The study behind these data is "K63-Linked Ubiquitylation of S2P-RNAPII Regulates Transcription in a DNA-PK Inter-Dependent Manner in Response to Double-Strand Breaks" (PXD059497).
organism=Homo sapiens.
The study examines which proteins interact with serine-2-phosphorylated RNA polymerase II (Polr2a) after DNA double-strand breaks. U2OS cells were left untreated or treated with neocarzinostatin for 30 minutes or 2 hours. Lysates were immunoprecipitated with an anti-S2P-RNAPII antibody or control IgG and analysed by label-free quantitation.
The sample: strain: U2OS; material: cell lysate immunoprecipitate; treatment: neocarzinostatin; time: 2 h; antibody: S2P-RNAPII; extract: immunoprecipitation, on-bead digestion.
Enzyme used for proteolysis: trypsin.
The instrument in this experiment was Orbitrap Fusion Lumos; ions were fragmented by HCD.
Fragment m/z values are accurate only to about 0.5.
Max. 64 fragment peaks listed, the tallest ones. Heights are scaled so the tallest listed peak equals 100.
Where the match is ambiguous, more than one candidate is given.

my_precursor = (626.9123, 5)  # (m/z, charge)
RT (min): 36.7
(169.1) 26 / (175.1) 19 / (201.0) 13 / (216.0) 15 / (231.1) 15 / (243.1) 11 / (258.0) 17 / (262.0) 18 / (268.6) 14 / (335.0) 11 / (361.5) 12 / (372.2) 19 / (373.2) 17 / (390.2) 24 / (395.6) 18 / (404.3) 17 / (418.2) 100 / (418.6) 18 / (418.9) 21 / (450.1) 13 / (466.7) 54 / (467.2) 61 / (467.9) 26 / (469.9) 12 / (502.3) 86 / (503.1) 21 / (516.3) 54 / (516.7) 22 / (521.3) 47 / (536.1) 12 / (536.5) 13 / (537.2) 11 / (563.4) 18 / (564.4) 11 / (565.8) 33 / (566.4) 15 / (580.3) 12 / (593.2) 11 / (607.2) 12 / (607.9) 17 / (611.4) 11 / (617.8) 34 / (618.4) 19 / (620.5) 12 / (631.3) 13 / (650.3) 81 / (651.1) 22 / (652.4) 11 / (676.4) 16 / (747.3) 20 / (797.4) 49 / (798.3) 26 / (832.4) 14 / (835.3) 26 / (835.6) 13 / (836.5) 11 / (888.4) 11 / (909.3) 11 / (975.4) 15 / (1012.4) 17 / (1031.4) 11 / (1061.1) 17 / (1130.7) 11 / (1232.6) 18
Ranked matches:
1. RELHGQNPVVTPC(cam)NKQFLSQFEMQSR, very high, 99%
Theoretical neutral mass: 3129.5237 Da
Precursor error: +0.5 ppm
Bond coverage: 15 of 25
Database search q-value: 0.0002
Source protein: Cleavage and polyadenylation specificity factor subunit 6 (CPSF6, Q16630)
Position in protein: 147-172
Residues whose order the peaks leave open: R1-H4, T11-F17, S19-Q20
Interpreted peaks:
(169.1) 26 n/a / (175.1) 19 y(1) / (201.0) 13 n/a / (216.0) 15 n/a / (231.1) 15 n/a / (243.1) 11 n/a / (258.0) 17 n/a / (262.0) 18 y(2) / (268.6) 14 b(4)^2+ / (335.0) 11 n/a / (361.5) 12 b(6)^2+ / (372.2) 19 y(3)-H2O / (373.2) 17 n/a / (390.2) 24 y(3) / (395.6) 18 n/a / (404.3) 17 n/a / (418.2) 100 b(7)^2+ / (418.6) 18 n/a / (418.9) 21 n/a / (450.1) 13 n/a / (466.7) 54 n/a / (467.2) 61 b(8)^2+ / (467.9) 26 n/a / (469.9) 12 n/a / (502.3) 86 n/a / (503.1) 21 n/a / (516.3) 54 b(9)^2+ / (516.7) 22 n/a / (521.3) 47 y(4) / (536.1) 12 n/a / (536.5) 13 n/a / (537.2) 11 n/a / (563.4) 18 y(9)^2+ / (564.4) 11 n/a / (565.8) 33 b(10)^2+ / (566.4) 15 n/a / (580.3) 12 n/a / (593.2) 11 b(5) / (607.2) 12 n/a / (607.9) 17 n/a / (611.4) 11 n/a / (617.8) 34 n/a / (618.4) 19 n/a / (620.5) 12 n/a / (631.3) 13 n/a / (650.3) 81 y(5) / (651.1) 22 y(5) isotope / (652.4) 11 n/a / (676.4) 16 n/a / (747.3) 20 n/a / (797.4) 49 y(6) / (798.3) 26 y(6) isotope / (832.4) 14 n/a / (835.3) 26 b(7) / (835.6) 13 n/a / (836.5) 11 n/a / (888.4) 11 n/a / (909.3) 11 n/a / (975.4) 15 n/a / (1012.4) 17 y(8) / (1031.4) 11 b(9) / (1061.1) 17 n/a / (1130.7) 11 b(10) / (1232.6) 18 n/a